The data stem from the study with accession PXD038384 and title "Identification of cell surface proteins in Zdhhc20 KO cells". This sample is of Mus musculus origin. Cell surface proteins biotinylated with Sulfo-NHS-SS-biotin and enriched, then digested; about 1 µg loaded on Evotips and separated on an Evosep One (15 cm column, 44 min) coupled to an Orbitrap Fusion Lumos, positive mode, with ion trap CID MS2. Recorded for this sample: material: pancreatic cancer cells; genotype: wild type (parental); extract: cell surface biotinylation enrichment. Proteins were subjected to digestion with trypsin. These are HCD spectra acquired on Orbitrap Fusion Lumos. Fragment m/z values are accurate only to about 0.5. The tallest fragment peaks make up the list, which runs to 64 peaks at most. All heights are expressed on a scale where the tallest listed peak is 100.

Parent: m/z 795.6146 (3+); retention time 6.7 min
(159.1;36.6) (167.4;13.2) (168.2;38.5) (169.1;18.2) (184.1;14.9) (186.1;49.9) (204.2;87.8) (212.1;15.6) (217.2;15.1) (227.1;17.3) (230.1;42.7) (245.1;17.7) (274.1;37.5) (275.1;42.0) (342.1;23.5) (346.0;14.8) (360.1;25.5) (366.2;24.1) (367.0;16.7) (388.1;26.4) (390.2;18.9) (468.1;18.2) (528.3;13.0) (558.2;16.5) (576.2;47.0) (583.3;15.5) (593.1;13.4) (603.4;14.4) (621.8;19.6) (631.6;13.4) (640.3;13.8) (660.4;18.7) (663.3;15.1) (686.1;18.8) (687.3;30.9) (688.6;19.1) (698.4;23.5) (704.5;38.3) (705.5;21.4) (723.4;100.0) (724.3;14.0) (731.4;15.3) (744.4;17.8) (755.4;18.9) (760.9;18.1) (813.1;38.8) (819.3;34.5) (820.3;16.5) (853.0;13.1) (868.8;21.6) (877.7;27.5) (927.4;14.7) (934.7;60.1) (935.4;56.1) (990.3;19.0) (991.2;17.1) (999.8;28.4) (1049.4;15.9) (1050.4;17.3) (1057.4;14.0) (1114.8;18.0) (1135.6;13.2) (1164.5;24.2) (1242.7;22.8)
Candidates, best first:
#1 SANDEDEDDDDDDDDQGEDKK - very strong, 99%
Chemical formula: C88H129N25O53; Calculated mass: 2383.8168 Da; Matched intensity: 34%; Bonds covered: 13 of 20; Taxon: Mus musculus; Precursor neutral mass: 2383.822 Da; Residues whose order the peaks leave open: S1-A2, N3-D4, D6-E7, G17-E18
Peak identities:
(159.1;36.6)[b2+] (167.4;13.2)[n/a] (168.2;38.5)[n/a] (169.1;18.2)[n/a] (184.1;14.9)[n/a] (186.1;49.9)[n/a] (204.2;87.8)[n/a] (212.1;15.6)[n/a] (217.2;15.1)[n/a] (227.1;17.3)[n/a] (230.1;42.7)[n/a] (245.1;17.7)[a3+] (274.1;37.5)[n/a] (275.1;42.0)[y2+] (342.1;23.5)[n/a] (346.0;14.8)[n/a] (360.1;25.5)[a4+] (366.2;24.1)[n/a] (367.0;16.7)[n/a] (388.1;26.4)[b4+] (390.2;18.9)[y3+] (468.1;18.2)[n/a] (528.3;13.0)[n/a] (558.2;16.5)[n/a] (576.2;47.0)[y5+] (583.3;15.5)[n/a] (593.1;13.4)[n/a] (603.4;14.4)[n/a] (621.8;19.6)[n/a] (631.6;13.4)[n/a] (640.3;13.8)[y11++] (660.4;18.7)[n/a] (663.3;15.1)[n/a] (686.1;18.8)[n/a] (687.3;30.9)[y6-NH3+] (688.6;19.1)[n/a] (698.4;23.5)[n/a] (704.5;38.3)[y6+] (705.5;21.4)[y6+ isotope] (723.4;100.0)[n/a] (724.3;14.0)[n/a] (731.4;15.3)[n/a] (744.4;17.8)[n/a] (755.4;18.9)[y13++] (760.9;18.1)[n/a] (813.1;38.8)[y14++] (819.3;34.5)[y7+] (820.3;16.5)[y7+ isotope] (853.0;13.1)[n/a] (868.8;21.6)[n/a] (877.7;27.5)[n/a] (927.4;14.7)[n/a] (934.7;60.1)[y16++] (935.4;56.1)[n/a] (990.3;19.0)[n/a] (991.2;17.1)[n/a] (999.8;28.4)[y17++] (1049.4;15.9)[y9+] (1050.4;17.3)[n/a] (1057.4;14.0)[n/a] (1114.8;18.0)[n/a] (1135.6;13.2)[n/a] (1164.5;24.2)[y10+] (1242.7;22.8)[n/a]